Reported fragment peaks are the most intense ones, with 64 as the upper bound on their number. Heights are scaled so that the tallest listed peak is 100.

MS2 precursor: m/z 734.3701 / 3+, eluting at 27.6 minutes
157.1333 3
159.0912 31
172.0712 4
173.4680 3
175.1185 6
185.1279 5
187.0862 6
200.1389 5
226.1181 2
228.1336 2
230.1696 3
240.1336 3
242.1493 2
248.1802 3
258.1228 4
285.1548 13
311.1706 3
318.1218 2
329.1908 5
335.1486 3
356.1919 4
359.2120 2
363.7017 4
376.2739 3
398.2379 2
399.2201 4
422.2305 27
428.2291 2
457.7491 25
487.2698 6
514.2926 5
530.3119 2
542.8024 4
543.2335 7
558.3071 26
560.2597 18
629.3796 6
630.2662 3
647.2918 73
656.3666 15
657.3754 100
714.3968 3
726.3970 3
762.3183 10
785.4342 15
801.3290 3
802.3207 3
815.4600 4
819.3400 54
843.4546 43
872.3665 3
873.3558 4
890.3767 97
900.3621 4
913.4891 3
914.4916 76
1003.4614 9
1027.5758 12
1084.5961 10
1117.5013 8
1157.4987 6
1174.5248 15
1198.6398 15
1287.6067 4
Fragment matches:
* 175.1185 = y1 +R
* 335.1486 = y2 +C[+57.0215]
* 560.2597 = y4 +PQ
* 647.2918 = y5 +S
* 762.3183 = y6 +D
* 819.3400 = y7 +G
* 890.3767 = y8 +A
* 1003.4614 = y9 +I
* 1117.5013 = y10 +N
* 1174.5248 = y11 +G
* 1287.6067 = y12 +L
* 359.2120 = b1 +[+229.1629]-E
* 487.2698 = b2 +Q
* 558.3071 = b3 +A
* 657.3754 = b4 +V
* 843.4546 = b5 +W
* 914.4916 = b6 +A
* 1027.5758 = b7 +L
* 1084.5961 = b8 +G
* 1198.6398 = b9 +N
* 318.1218 = y2-NH3
* 543.2335 = y4-NH3
* 630.2662 = y5-NH3
* 801.3290 = y7-H2O
* 802.3207 = y7-NH3
* 872.3665 = y8-H2O
* 873.3558 = y8-NH3
* 1157.4987 = y11-NH3
* 530.3119 = a3
* 629.3796 = a4
* 815.4600 = a5
* 157.1333 = AL-CO internal
* 172.0712 = GN internal
* 185.1279 = AL internal
* 200.1389 = NI-CO internal
* 226.1181 = PQ internal
* 228.1336 = NI internal
* 242.1493 = ALG internal
* 258.1228 = WA internal
* 285.1548 = LGN internal
* 356.1919 = ALGN internal
* 398.2379 = LGNI internal
* 428.2291 = AVWA internal
* 159.0912 = W immonium
* 230.1696 = cleaved tag
ID: [+229.1629]-EQAVWALGNIAGDSPQC[+57.0215]R [0.99]
Chemical formula: C91[13C]4H150N27[15N]O30S
Mass error: -0.6 ppm
Matched intensity: 84%
Taxon: Chaetomium thermophilum
Precursor neutral mass: 2200.088 Da
Residues whose order the peaks leave open: P15-Q16

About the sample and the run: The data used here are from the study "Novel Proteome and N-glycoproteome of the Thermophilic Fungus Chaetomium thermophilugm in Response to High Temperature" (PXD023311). The sample was sourced from Thermochaetoides thermophila. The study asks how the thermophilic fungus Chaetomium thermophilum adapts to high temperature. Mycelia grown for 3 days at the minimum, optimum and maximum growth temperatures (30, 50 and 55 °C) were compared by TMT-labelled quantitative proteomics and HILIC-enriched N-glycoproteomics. Recorded for this sample: strain: CGMCC 3.17990; material: mycelium; medium: CCM medium; time: 3 days growth; temperature: 30, 50 and 55 °C mixed in one TMT set; fraction: 6. Enzyme used for proteolysis: trypsin. MS2 spectra: HCD, acquired on Q Exactive Plus.